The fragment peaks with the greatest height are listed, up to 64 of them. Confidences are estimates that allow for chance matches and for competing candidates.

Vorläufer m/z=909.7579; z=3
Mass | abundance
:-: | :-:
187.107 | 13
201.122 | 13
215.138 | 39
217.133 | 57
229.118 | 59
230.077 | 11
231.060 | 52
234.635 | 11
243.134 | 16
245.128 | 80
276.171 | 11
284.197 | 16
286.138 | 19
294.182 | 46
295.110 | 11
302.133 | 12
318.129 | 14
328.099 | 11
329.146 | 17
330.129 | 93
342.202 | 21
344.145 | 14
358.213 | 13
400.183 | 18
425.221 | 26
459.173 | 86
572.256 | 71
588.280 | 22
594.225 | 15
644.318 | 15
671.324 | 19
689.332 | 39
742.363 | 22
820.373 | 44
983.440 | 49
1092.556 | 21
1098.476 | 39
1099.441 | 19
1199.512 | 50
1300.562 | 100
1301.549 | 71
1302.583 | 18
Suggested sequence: DDVELVAVNDPFITTDYMTYMFK
P(correct): 99%
Alternative assignments: n/a
PTMs: none; Mass error: +0.8 ppm; Intensity explained: 86%; Backbone bonds with an ion: 15 of 22; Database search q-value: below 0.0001; Precursor neutral mass: 2726.252 Da; Order not shown by the fragments: V8-I13, F22-K23
Peak assignments: internal VE-CO = 201.122; internal IT = 215.138; internal PF-CO = 217.133; internal VE = 229.118; internal ND = 230.077; b2 = 231.060; internal EL = 243.134; internal PF = 245.128; y2-H2O = 276.171; internal LVA = 284.197; y4-NH3^2+ = 286.138; y2 = 294.182; internal YM = 295.110; a3 = 302.133; internal TTD = 318.129; internal VND = 329.146; b3 = 330.129; internal VEL = 342.202; internal DVE = 344.145; internal PFI = 358.213; internal AVND = 400.183; y3 = 425.221; b4 = 459.173; b5 = 572.256; y4 = 588.280; b6 = 671.324; y5 = 689.332; b7 = 742.363; y6 = 820.373; y7 = 983.440; y8 = 1098.476; y9 = 1199.512; y10 = 1300.562

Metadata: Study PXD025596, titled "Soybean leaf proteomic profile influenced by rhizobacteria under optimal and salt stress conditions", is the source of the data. The biological source of the sample is Glycine max. Proteins were subjected to digestion with trypsin. MS instrument: Q Exactive HF.